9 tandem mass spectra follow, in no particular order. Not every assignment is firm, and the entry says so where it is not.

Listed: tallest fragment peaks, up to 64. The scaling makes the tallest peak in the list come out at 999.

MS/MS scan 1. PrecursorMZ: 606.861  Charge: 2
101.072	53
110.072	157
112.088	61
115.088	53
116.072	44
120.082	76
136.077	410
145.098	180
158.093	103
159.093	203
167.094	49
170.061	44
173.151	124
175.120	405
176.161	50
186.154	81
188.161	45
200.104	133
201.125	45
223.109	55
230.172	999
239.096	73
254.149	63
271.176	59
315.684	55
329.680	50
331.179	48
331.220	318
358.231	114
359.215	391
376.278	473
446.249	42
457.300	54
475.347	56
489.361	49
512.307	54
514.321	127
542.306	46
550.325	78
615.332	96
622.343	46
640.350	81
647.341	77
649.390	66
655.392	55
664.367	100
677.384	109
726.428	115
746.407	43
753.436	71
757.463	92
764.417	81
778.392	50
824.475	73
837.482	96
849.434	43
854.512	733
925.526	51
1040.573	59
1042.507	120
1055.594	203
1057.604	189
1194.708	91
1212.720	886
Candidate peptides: {"(tmt)-EPPSLATLR": "95%"}
Matched peaks: 112.088 is R-NH3 immonium; 158.093 is y1-NH3; 175.120 is y1; 230.172 is cleaved tag; 271.176 is y2-NH3; 331.220 is a1; 359.215 is b1; 622.343 is b4-H2O; 640.350 is b4; 753.436 is b5; 757.463 is y7; 824.475 is b6; 837.482 is y8-NH3; 854.512 is y8; 925.526 is b7; 1212.720 is precursor

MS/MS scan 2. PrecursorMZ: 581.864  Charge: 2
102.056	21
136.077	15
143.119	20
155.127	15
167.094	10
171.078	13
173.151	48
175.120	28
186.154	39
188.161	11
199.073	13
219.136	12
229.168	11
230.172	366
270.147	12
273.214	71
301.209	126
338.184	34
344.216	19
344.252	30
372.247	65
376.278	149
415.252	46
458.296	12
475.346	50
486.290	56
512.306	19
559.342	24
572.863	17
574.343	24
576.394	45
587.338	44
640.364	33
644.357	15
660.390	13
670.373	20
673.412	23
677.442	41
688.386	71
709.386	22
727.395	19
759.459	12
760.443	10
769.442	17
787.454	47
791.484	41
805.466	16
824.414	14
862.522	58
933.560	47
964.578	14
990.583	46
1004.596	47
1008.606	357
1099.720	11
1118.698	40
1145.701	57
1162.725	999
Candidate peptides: {"(tmt)-AANTTVK(tmt)": "90%"}
Matched peaks: 230.172 is cleaved tag; 273.214 is a1; 301.209 is b1; 344.252 is a2; 372.247 is b2; 376.278 is y1; 458.296 is a3; 475.346 is y2; 486.290 is b3; 559.342 is a4; 572.863 is precursor-H2O++; 576.394 is y3; 587.338 is b4; 660.390 is a5; 670.373 is b5-H2O; 677.442 is y4; 688.386 is b5; 759.459 is a6; 769.442 is b6-H2O; 787.454 is b6; 791.484 is y5; 862.522 is y6; 1162.725 is precursor

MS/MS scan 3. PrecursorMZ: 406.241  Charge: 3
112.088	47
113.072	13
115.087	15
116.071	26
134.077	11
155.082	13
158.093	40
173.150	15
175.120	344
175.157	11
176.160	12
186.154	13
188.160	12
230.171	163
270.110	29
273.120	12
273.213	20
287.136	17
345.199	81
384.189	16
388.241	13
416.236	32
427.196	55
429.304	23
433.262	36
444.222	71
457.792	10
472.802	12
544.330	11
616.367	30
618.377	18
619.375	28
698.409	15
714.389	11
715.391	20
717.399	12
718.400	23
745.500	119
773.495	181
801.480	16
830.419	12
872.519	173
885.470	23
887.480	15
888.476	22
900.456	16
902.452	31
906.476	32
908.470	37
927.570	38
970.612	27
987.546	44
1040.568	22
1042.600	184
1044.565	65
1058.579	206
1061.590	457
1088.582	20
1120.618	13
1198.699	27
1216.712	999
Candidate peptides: {"(tmt)-DAK(tmt)PGDR": "85%"}
Matched peaks: 112.088 is R-NH3 immonium; 158.093 is y1-NH3; 175.120 is y1; 230.171 is cleaved tag; 270.110 is PGD internal; 273.120 is y2-NH3; 345.199 is b1; 388.241 is a2; 416.236 is b2; 427.196 is y4-NH3; 444.222 is y4; 745.500 is a3; 773.495 is b3; 801.480 is y5; 872.519 is y6; 927.570 is b5; 1042.600 is b6; 1216.712 is precursor

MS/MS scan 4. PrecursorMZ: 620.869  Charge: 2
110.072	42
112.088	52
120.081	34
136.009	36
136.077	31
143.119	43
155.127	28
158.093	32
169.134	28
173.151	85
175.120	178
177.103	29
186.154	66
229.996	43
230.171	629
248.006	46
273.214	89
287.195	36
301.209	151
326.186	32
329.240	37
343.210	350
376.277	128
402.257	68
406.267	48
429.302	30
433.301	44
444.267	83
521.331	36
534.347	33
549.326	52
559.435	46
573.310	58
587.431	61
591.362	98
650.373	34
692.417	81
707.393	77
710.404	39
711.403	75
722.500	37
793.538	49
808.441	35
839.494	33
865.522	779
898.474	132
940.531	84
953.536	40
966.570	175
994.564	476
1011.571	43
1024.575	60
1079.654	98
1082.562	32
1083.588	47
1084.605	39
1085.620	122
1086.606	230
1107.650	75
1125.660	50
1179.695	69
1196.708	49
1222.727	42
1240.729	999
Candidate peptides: {"(tmt)-ATFTGTGK(tmt)": "95%"}
Matched peaks: 120.081 is F immonium; 230.171 is cleaved tag; 273.214 is a1; 301.209 is b1; 376.277 is y1; 402.257 is b2; 433.301 is y2; 521.331 is a3; 534.347 is y3; 549.326 is b3; 591.362 is y4; 650.373 is b4; 692.417 is y5; 707.393 is b5; 808.441 is b6; 839.494 is y6; 940.531 is y7; 1240.729 is precursor

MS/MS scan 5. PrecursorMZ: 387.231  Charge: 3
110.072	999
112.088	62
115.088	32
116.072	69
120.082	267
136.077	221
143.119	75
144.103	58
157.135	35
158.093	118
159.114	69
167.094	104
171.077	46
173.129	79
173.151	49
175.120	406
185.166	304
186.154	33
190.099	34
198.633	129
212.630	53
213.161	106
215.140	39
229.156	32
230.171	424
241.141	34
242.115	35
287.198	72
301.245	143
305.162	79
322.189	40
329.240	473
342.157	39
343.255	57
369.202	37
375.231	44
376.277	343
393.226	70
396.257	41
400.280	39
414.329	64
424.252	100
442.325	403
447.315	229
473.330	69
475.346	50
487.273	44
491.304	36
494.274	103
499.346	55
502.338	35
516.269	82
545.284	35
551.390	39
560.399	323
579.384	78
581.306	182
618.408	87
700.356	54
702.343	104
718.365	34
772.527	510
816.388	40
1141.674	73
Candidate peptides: {"(tmt)-VIHSTAFR": "98%"}
Matched peaks: 110.072 is H immonium; 112.088 is R-NH3 immonium; 120.082 is F immonium; 158.093 is y1-NH3; 175.120 is y1; 230.171 is cleaved tag; 301.245 is a1; 305.162 is y2-NH3; 322.189 is y2; 329.240 is b1; 375.231 is b5-H2O++; 393.226 is y3; 414.329 is a2; 442.325 is b2; 494.274 is y4; 551.390 is a3; 579.384 is b3; 581.306 is y5; 700.356 is y6-H2O; 718.365 is y6

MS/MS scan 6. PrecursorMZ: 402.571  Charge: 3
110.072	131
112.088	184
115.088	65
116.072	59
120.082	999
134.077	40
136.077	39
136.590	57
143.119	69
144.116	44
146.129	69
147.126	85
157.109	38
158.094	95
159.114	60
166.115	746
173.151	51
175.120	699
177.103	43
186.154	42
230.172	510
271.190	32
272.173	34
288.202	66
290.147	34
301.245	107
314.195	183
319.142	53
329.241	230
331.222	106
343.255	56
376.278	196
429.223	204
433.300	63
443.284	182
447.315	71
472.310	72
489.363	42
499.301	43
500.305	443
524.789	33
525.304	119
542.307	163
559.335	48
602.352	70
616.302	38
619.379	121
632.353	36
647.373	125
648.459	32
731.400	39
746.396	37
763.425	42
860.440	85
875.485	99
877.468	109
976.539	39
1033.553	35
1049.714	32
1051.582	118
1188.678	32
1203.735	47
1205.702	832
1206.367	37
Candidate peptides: {"(tmt)-VNGFLDRR": "90%"}
Matched peaks: 112.088 is R-NH3 immonium; 120.082 is F immonium; 157.109 is y1-H2O; 158.094 is y1-NH3; 166.115 is y2++; 175.120 is y1; 230.172 is cleaved tag; 301.245 is a1; 314.195 is y2-NH3; 319.142 is NGF internal; 329.241 is b1; 331.222 is y2; 429.223 is y3-NH3; 443.284 is b2; 472.310 is a3; 500.305 is b3; 542.307 is y4-NH3; 559.335 is y4; 619.379 is a4; 647.373 is b4; 746.396 is y6-NH3; 763.425 is y6; 860.440 is y7-NH3; 875.485 is b6; 877.468 is y7; 1205.702 is precursor

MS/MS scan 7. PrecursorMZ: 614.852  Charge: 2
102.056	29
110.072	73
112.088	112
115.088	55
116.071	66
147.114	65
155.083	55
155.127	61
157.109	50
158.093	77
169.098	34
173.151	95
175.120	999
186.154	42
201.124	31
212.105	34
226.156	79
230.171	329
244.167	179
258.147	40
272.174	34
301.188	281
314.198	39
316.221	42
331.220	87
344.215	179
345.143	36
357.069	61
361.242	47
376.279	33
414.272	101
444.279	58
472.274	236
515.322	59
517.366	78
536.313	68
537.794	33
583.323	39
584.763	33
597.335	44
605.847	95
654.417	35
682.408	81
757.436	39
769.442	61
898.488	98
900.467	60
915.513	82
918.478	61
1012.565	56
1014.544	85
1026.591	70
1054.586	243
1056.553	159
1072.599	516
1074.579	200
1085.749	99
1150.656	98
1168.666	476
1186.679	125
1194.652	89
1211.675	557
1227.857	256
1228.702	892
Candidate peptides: {"(tmt)-NQPLSERR": "80%"}
Matched peaks: 102.056 is E immonium; 112.088 is R-NH3 immonium; 157.109 is y1-H2O; 158.093 is y1-NH3; 175.120 is y1; 230.171 is cleaved tag; 314.198 is y2-NH3; 316.221 is a1; 331.220 is y2; 344.215 is b1; 444.279 is a2; 472.274 is b2; 583.323 is PLSER internal; 605.847 is precursor-H2O++; 654.417 is a4; 682.408 is b4; 757.436 is y6; 769.442 is b5; 898.488 is b6; 1026.591 is a7; 1054.586 is b7; 1228.702 is precursor

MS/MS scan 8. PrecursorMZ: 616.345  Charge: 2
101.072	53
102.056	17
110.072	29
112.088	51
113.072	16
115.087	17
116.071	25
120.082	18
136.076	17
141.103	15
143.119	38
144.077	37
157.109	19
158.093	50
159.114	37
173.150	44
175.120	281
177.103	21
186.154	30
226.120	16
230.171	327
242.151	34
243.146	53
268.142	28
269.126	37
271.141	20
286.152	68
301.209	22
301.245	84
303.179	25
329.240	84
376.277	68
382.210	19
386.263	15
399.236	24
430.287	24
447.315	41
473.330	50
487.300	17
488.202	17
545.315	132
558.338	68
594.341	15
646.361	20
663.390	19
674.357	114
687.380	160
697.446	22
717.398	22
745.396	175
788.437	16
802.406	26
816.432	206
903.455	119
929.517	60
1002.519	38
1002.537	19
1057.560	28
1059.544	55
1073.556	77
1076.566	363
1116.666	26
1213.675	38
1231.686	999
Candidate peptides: {"(tmt)-VTDEAALQR": "99%"}
Matched peaks: 101.072 is Q immonium; 102.056 is E immonium; 112.088 is R-NH3 immonium; 157.109 is y1-H2O; 158.093 is y1-NH3; 175.120 is y1; 230.171 is cleaved tag; 286.152 is y2-NH3; 301.245 is a1; 303.179 is y2; 329.240 is b1; 399.236 is y3-NH3; 430.287 is b2; 487.300 is y4; 545.315 is b3; 558.338 is y5; 646.361 is a4; 674.357 is b4; 687.380 is y6; 717.398 is a5; 745.396 is b5; 788.437 is a6; 802.406 is y7; 816.432 is b6; 903.455 is y8; 929.517 is b7; 1231.686 is precursor

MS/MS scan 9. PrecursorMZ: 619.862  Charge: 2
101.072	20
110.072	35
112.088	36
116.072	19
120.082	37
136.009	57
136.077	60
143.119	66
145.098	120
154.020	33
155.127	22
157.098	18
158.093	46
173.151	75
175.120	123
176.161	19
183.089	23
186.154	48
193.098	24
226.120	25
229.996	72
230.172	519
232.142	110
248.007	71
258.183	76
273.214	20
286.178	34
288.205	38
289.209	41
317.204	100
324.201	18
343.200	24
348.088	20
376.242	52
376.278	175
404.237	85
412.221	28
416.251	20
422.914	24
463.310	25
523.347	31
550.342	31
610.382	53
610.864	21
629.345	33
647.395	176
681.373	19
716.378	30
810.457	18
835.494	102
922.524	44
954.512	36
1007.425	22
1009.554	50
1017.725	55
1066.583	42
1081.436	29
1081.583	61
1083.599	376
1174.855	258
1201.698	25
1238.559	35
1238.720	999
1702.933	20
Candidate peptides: {"(tmt)-SSPQSFK(tmt)": "70%"}
Matched peaks: 101.072 is Q immonium; 120.082 is F immonium; 230.172 is cleaved tag; 289.209 is a1; 317.204 is b1; 376.242 is a2; 376.278 is y1; 404.237 is b2; 523.347 is y2; 610.382 is y3; 610.864 is precursor-H2O++; 629.345 is b4; 716.378 is b5; 835.494 is y5; 922.524 is y6; 1238.720 is precursor

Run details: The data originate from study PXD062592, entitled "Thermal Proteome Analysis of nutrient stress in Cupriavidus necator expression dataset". The sample is from Cupriavidus necator H16. Proteolytic enzyme: trypsin. Instrument for these spectra: Q Exactive. Fragment m/z values are singly charged equivalents where a charge could be assigned, and as recorded otherwise.